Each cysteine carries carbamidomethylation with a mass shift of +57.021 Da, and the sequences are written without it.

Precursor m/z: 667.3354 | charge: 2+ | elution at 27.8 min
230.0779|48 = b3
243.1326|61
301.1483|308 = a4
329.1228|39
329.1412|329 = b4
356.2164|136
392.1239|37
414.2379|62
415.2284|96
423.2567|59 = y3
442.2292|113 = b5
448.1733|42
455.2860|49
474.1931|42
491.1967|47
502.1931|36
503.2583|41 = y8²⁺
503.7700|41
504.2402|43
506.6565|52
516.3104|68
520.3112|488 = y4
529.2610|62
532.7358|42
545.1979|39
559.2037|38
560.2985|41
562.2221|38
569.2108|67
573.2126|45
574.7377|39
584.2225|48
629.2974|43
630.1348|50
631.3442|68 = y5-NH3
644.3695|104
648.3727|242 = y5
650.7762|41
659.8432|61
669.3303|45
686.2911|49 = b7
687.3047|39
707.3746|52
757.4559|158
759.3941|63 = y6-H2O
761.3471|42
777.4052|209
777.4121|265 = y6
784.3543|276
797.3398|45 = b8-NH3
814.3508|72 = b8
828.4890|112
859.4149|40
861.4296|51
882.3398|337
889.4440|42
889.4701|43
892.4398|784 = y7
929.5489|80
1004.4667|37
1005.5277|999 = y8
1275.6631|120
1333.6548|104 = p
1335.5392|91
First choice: GGDVIDEQPLYK [confident, 99%]
PTMs: none | Formula: C59H92N14O21 | Calculated monoisotopic mass: 1332.6561 Da | Matched intensity: 55% | Bonds covered: 7 of 11 | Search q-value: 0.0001 | From protein: Aminopeptidase N (CCNA_03680, A0A0H3CCT8) | Protein positions: 994-1005 | Taxon: Caulobacter vibrioides | Residues the ladder does not order: G1-D3, L10-K12

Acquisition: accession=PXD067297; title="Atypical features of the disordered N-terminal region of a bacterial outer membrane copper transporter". The origin of the sample is Caulobacter vibrioides NA1000. Conditions of this sample: strain: NA1000; medium: PYE. The digestion used trypsin. Source instrument: timsTOF Pro.